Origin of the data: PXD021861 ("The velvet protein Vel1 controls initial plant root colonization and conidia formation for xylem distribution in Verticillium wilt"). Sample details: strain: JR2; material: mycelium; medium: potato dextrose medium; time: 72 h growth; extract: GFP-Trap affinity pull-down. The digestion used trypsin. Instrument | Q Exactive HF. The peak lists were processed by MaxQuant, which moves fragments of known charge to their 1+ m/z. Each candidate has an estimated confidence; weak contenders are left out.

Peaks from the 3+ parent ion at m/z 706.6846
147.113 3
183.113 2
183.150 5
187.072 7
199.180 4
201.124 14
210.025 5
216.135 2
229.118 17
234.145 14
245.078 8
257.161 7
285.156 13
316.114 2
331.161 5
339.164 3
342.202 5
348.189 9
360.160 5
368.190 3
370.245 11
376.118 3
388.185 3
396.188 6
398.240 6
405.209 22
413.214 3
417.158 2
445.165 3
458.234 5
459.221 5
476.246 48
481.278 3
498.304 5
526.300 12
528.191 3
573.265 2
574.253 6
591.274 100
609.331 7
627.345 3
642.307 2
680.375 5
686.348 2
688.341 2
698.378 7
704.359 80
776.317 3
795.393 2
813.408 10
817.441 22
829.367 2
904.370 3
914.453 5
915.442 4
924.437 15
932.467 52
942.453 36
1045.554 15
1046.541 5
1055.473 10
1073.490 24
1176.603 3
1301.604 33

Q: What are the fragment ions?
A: 147.113 y1, 234.145 y2, 348.189 y3, 405.209 y4, 476.246 y5, 591.274 y6, 704.359 y7, 817.441 y8, 932.467 y9, 1045.554 y10, 1176.603 y11, 285.156 b4, 398.240 b5, 526.300 b6, 627.345 b7, 698.378 b8, 813.408 b9, 942.453 b10, 1073.490 b11, 1301.604 b13, 216.135 y2-H2O, 331.161 y3-NH3, 388.185 y4-NH3, 458.234 y5-H2O, 459.221 y5-NH3, 573.265 y6-H2O, 574.253 y6-NH3, 686.348 y7-H2O, 914.453 y9-H2O, 915.442 y9-NH3, 609.331 b7-H2O, 680.375 b8-H2O, 795.393 b9-H2O, 924.437 b10-H2O, 1055.473 b11-H2O, 257.161 a4, 370.245 a5, 498.304 a6, 187.072 internal AD, 201.124 internal LD-CO, 229.118 internal LD, 245.078 internal DE, 316.114 internal ADE, 342.202 internal LDL, 360.160 internal MLD, 376.118 internal DEM

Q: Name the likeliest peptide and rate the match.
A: LGGGIQTADEMLDLIDAGNSK - 99%

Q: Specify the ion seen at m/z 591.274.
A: The ion at m/z 591.274 is y6, corresponding to the last 6 residues (DAGNSK), charge 1+.